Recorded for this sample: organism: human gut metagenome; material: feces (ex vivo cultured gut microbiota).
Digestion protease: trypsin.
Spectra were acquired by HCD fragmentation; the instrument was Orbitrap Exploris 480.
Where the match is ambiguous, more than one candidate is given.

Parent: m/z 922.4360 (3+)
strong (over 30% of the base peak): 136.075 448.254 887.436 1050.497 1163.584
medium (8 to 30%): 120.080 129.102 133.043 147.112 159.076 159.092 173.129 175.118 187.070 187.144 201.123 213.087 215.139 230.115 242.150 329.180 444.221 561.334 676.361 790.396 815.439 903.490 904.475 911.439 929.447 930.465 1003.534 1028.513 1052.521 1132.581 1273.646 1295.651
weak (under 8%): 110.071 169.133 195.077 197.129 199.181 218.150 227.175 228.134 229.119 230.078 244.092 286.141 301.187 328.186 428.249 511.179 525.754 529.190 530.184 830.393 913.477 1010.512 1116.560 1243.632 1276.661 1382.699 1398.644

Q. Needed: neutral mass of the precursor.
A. The expression (m/z − 1.00728) × 3 evaluates to 2764.286 Da.

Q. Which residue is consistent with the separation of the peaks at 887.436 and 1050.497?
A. A difference of 163.061 is observed; it matches tyrosine (Y), residue mass 163.063.

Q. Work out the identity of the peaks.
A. 887.436 [y7]; 1050.497 [y8]; 136.075 [imm Y]; 1163.584 [y9]; 175.118 [y1]; 444.221 [y7++]; 1028.513 [b11]; 230.115 [b3]; 201.123 [internal TV]; 329.180 [b4]; 929.447 [b10]; 187.070 [internal GE]; 911.439 [b10-H2O]; 133.043 [imm C(cam)]; 159.076 [b2]; 173.129 [internal TV-CO]; 790.396 [y6]; 1276.661 [y10]; 830.393 [b9]; 301.187 [a4]; 228.134 [internal GAV]; 1010.512 [b11-H2O]; 428.249 [b5]; 227.175 [internal IL]; 286.141 [internal VGE]; 199.181 [internal IL-CO]; 525.754 [y8++]

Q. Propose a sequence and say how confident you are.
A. TGAVVGEDTVVGEDC(+57.02)ILYPNC(+57.02)VLER
Assignment confidence: 0.90
Other candidates: none found
Probable co-eluting peptide: ETDNSYEVDIDLPGFK [z=2] - 147.112 [y1]; 448.254 [y4]; 561.334 [y5]; 676.361 [y6]; 904.475 [y8]; 1003.534 [y9]; 1132.581 [y10]; 1295.651 [y11]